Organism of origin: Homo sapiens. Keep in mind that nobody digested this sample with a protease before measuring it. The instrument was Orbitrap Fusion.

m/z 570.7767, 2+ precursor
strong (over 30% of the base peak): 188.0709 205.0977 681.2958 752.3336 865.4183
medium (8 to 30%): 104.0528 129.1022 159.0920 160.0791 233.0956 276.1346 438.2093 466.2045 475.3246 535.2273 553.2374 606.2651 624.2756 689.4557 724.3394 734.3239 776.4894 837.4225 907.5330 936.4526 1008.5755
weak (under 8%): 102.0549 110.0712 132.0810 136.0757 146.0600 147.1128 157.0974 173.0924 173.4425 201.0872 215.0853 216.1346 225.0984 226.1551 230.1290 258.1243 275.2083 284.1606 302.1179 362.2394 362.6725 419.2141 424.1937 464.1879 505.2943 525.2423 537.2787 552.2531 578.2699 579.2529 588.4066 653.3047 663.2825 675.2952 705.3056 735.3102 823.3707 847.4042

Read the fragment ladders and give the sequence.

For the precursor at m/z 570.7767 in charge state 2+, the neutral mass is 1139.539 Da.

Here is the b series, read from the N-terminus and starting from a proton (1.007):
b2 201.0872: +200.0799 = a gap, perhaps A + E, or C + P
b4 466.2045: +265.1173 = a gap, perhaps H + Q
b5 553.2374: +87.0329 = S
b6 624.2756: +71.0382 = A
b7 681.2958: +57.0202 = G
b8 752.3336: +71.0378 = A
b9 865.4183: +113.0847 = L/I
b10 936.4526: +71.0343 = A
Interval from the last b ion to the full peptide (MH+ less H2O): 186.08 = W

Reading, N- to C-terminus: [200.0799 Da][265.1173 Da]SAGALAW (unresolved stretches are given as masses). L = Leu or Ile.

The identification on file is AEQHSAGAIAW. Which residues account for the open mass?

200.0799 = AE (calculated 200.080)
265.1173 = QH (calculated 265.117)
Total: 1139.536 Da calculated, 1139.539 Da from the precursor.

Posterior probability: 99%
Ions assigned: 102.0549 is imm(E), 110.0712 is imm(H), 159.0920 is imm(W), 173.0924 is a2, 201.0872 is b2, 205.0977 is y1, 225.0984 is internal HS, 258.1243 is y2-18, 276.1346 is y2, 424.1937 is internal QHSA, 438.2093 is a4, 466.2045 is b4, 525.2423 is a5, 535.2273 is b5-18, 553.2374 is b5, 606.2651 is b6-18, 624.2756 is b6, 653.3047 is a7, 663.2825 is b7-18, 681.2958 is b7, 724.3394 is a8, 734.3239 is b8-18, 735.3102 is b8-17, 752.3336 is b8, 837.4225 is a9, 847.4042 is b9-18, 865.4183 is b9, 936.4526 is b10